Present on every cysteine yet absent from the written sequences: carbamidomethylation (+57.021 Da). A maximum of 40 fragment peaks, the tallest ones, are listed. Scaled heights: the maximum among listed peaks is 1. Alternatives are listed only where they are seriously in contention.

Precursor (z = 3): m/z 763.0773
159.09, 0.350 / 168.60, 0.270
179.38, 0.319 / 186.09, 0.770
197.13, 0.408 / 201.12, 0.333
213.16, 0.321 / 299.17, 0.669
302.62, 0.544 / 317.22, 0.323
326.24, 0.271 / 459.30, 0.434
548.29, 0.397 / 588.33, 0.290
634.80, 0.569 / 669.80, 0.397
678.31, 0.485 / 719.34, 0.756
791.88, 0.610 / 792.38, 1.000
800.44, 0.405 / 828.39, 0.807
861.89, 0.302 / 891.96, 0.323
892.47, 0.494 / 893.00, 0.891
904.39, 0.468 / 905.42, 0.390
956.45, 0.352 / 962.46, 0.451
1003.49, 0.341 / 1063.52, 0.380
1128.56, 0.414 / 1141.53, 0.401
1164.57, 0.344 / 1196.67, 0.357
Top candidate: GQLIVLTGPMLTTGDELATAASK (60%); or something unlisted (40%)
Ion assignments: 186.09 is b2; 299.17 is b3; 962.46 is y10; 1063.52 is y11; 1164.57 is y12

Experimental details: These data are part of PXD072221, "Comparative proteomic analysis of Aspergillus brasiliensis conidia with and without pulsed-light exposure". Organism: Aspergillus brasiliensis CBS 101740. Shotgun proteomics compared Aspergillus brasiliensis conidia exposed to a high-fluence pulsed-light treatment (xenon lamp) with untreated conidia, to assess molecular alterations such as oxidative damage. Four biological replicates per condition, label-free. Sample details: strain: CBS 101740; material: conidia; treatment: pulsed light; dose: 1.24 J/cm2. Proteins were proteolysed with trypsin. MS instrument: Q Exactive HF.